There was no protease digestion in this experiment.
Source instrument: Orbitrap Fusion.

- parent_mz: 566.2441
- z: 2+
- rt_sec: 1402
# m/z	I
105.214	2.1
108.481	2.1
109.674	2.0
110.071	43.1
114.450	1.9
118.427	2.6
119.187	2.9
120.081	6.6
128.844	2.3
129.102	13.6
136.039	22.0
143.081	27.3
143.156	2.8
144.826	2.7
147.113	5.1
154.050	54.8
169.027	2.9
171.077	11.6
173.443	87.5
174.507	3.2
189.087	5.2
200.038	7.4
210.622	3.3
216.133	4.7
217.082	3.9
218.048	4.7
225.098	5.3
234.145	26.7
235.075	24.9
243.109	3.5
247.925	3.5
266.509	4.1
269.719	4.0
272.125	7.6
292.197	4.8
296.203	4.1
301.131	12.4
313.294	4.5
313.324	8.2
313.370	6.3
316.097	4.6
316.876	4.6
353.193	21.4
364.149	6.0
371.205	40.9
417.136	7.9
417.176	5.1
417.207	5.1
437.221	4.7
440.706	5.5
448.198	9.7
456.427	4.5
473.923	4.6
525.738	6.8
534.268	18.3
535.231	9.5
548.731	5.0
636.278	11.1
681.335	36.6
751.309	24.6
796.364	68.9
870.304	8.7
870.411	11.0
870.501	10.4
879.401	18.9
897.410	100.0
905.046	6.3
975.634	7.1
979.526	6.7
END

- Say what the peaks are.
  147.113 y1
234.145 y2
371.205 y3
534.268 y4
681.335 y5
796.364 y6
897.410 y7
235.075 b2
129.102 y1-H2O
216.133 y2-H2O
353.193 y3-H2O
879.401 y7-H2O
171.077 b2-CH4SO
272.125 b3-CH4SO
189.087 int. TD-CO
217.082 int. TD
225.098 int. HS
301.131 int. YH
364.149 int. TDF
448.198 int. FYH
535.231 int. FYHS
110.071 H immonium
120.081 F immonium

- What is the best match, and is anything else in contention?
  SM[+15.9949]TDFYHSK
P(correct): 99%

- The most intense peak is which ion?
  The identity of the m/z 897.410 peak is y7: the last 7 residues (TDFYHSK), charge 1+.